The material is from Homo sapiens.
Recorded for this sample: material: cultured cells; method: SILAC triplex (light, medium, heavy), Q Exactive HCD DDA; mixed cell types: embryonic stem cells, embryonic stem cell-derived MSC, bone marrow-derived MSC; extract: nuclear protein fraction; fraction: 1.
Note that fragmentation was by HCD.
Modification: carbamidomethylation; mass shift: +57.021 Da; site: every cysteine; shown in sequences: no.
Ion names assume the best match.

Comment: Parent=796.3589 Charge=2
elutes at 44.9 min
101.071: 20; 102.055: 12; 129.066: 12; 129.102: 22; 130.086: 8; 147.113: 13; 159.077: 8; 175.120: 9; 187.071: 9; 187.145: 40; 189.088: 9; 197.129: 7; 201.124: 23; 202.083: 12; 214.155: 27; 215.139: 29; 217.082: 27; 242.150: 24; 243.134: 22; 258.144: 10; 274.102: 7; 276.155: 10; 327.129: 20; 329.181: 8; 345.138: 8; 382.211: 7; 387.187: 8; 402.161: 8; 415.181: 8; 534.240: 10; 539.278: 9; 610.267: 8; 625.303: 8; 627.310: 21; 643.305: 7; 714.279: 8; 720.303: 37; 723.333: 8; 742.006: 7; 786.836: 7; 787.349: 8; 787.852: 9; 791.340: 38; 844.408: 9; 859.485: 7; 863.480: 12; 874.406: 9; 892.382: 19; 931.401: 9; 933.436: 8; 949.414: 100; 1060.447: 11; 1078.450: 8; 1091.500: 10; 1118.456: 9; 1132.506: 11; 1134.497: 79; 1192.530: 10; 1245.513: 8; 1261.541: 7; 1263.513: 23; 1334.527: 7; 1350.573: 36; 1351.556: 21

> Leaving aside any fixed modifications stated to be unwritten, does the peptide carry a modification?
The answer is no.

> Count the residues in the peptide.
Its length is 16 residues.

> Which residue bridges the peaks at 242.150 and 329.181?
Between the peaks lies a gap of 87.031, matching serine (S), for which the residue mass is 87.032.

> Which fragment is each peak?
101.071 is a2, 102.055 is imm(E), 129.066 is b2, 129.102 is y1-H2O, 130.086 is y1-NH3, 147.113 is y1, 159.077 is internal-GT, 187.071 is internal-EG, 189.088 is internal-SE-CO, 201.124 is internal-IS, 214.155 is a3, 217.082 is internal-SE, 242.150 is b3, 258.144 is y2-H2O, 274.102 is internal-SEG, 276.155 is y2, 329.181 is b4, 387.187 is y3-H2O, 402.161 is internal-SEGQ, 534.240 is y4, 625.303 is b7-H2O, 643.305 is b7, 720.303 is y6, 723.333 is y14-H2O++, 787.349 is prec-H2O++, 787.852 is prec-NH3++, 791.340 is y7, 892.382 is y8, 931.401 is y9-H2O, 949.414 is y9, 1060.447 is y10-NH3, 1134.497 is y11, 1245.513 is y12-H2O, 1350.573 is y13

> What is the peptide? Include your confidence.
  AGISEGQGTAGEEEEK (99%)

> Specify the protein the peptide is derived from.
Density-regulated protein (DENR, O43583), residues 78 to 93.

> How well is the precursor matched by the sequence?
From the calculated m/z, 796.3577, an error of +1.5 ppm follows.